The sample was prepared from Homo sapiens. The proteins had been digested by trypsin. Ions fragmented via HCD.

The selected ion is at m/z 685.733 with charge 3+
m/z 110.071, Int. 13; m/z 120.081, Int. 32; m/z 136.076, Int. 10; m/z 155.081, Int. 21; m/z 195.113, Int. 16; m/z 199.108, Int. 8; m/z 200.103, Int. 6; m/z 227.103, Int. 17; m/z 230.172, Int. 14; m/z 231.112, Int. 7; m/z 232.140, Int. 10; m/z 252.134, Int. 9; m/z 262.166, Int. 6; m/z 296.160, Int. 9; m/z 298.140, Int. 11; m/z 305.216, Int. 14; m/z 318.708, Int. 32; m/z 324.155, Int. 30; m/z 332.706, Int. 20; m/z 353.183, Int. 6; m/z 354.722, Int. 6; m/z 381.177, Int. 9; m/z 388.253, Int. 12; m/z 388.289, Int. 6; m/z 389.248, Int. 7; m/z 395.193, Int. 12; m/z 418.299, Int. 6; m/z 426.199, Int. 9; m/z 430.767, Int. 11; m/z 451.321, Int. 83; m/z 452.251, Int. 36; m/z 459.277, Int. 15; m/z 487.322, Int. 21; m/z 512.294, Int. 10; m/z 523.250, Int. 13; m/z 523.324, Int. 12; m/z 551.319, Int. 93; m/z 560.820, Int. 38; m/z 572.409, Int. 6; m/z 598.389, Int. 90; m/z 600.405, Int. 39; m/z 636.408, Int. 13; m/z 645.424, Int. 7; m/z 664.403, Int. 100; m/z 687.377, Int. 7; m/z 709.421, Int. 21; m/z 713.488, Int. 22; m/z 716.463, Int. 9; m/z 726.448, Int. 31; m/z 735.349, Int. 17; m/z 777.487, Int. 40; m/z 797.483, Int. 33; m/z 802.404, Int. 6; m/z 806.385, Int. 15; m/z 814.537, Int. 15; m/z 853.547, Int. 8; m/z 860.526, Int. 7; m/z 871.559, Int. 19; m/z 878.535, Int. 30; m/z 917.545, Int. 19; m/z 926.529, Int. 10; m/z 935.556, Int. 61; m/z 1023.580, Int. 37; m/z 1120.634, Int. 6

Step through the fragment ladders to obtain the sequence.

Taking the precursor at m/z 685.733 with its charge of 3+, we get a neutral mass of 2054.177 Da.

y ions read from the C-terminal end; the starting point is water plus a proton (19.018):
y1 451.321: +432.303 = K(+304.21)
y2 598.389: +147.068 = F
y3 726.448: +128.059 = Q
y4 797.483: +71.035 = A
y5 926.529: +129.046 = E
y6 1023.580: +97.051 = P
y7 1120.634: +97.054 = P
Final y -> MH+: 934.55 = a stretch of undetermined residues

Beginning at a proton (1.007), read the b ions from the N-terminus:
b1 452.251: +451.244 = M(+15.99) with the terminal +304.21
b2 551.319: +99.068 = V
b3 664.403: +113.084 = L/I
b4 777.487: +113.084 = L/I
b5 878.535: +101.048 = T
b6 935.556: +57.021 = G

Calculated mass 2054.173 Da; matched peptide (+304.21)-M(+15.99)VIITGPPEAQFK(+304.21). Note that the steps do not separate L from I.

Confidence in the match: secure, 99%
What each peak is: 664.403 -> b3, 551.319 -> b2, 598.389 -> y2, 451.321 -> y1, 935.556 -> b6, 777.487 -> b4, 600.405 -> b3-CH4SO, 560.820 -> y7²⁺, 1023.580 -> y6, 452.251 -> b1, 797.483 -> y4, 120.081 -> immonium F, 726.448 -> y3, 324.155 -> int. PPE, 878.535 -> b5, 713.488 -> b4-CH4SO, 709.421 -> y3-NH3, 155.081 -> int. GP, 487.322 -> b2-CH4SO, 871.559 -> b6-CH4SO, 917.545 -> b6-H2O, 227.103 -> int. PE, 195.113 -> int. PP, 814.537 -> b5-CH4SO, 305.216 -> intact tag, 523.250 -> int. PPEAQ, 636.408 -> a3, 395.193 -> int. PPEA, 523.324 -> a2, 298.140 -> int. PEA, 926.529 -> y5, 512.294 -> y6²⁺, 381.177 -> int. GPPE, 252.134 -> int. GPP, 426.199 -> int. PEAQ, 199.108 -> int. PE-CO, 860.526 -> b5-H2O, 353.183 -> int. TGPP, 1120.634 -> y7, 200.103 -> int. AQ